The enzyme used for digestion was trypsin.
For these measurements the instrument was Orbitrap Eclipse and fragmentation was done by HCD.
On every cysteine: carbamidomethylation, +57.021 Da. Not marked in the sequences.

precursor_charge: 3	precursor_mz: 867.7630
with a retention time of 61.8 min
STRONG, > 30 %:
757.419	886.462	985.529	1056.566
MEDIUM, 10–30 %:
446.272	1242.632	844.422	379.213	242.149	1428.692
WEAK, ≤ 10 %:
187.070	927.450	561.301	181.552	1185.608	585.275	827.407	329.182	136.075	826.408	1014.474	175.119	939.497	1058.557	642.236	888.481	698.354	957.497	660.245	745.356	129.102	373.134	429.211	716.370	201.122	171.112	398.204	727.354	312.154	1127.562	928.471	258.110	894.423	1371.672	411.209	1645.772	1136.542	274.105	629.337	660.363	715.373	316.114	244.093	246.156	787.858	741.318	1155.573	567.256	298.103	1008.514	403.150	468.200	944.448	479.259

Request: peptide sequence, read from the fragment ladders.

The precursor sits at m/z 867.7630 with charge 3+, so the neutral mass is 2600.267 Da.

y-ion series, C-terminus onward, starting at 19.018 (water plus a proton):
y1 175.119: +156.101 = R
y2 246.156: +71.037 = A
y4 446.272: +200.116 = a mass that would fit L/I + S, or T + V
y5 561.301: +115.029 = D
y6 660.363: +99.062 = V
y7 757.419: +97.056 = P
y8 886.462: +129.043 = E
y9 985.529: +99.067 = V
y10 1056.566: +71.037 = A
y11 1185.608: +129.042 = E
y12 1242.632: +57.024 = G
y13 1371.672: +129.040 = E
y14 1428.692: +57.020 = G
Delta (MH+ - last y): 1172.58 = an unassigned stretch

Starting from a proton (1.007), the b series reads from the N-terminus:
b2 242.149: +241.142 = a mass that would fit L/I + Q
b3 329.182: +87.033 = S
b(n) 745.356: +416.174 = an unassigned stretch
b(n) 844.422: +99.066 = V
b(n) 957.497: +113.075 = L/I

Across the two ladders, b 957.497 to the complement of y 1428.692: 216.09 = a mass that would fit D + T, or E + S

So far the sequence reads [241.142]S[416.174]VL[216.09]GEGEAVEPVD[200.116]AR, with masses in place of the unread parts. Each L may be isoleucine.

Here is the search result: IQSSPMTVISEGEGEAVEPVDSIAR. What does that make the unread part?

Gap 241.142 -> IQ (241.143)
Gap 416.174 -> SPMT (416.173)
Gap 216.09 -> SE (216.075)
Gap 200.116 -> SI (200.116)
Whole peptide: calculated 2600.264 Da, measured 2600.267.

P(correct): 0.99
Marked peaks:
y(1)	175.119
y(2)	246.156
y(4)	446.272
y(5)	561.301
y(6)	660.363
y(7)	757.419
y(7)++	379.213
y(8)	886.462
y(9)	985.529
y(10)	1056.566
y(11)	1185.608
y(12)	1242.632
y(13)	1371.672
y(14)	1428.692
b(2)	242.149
b(3)	329.182
b(7)	745.356
b(8)	844.422
b(9)	957.497
b(3)-NH3	312.154
b(4)-H2O	398.204
b(8)-H2O	826.408
b(9)-H2O	939.497
b(11)-H2O	1155.573
int AV	171.112
int EG	187.070
int TV	201.122
int GEG	244.093
int GEA	258.110
int SEG	274.105
int EGE-H2O	298.103
int EGE	316.114
int EGEG	373.134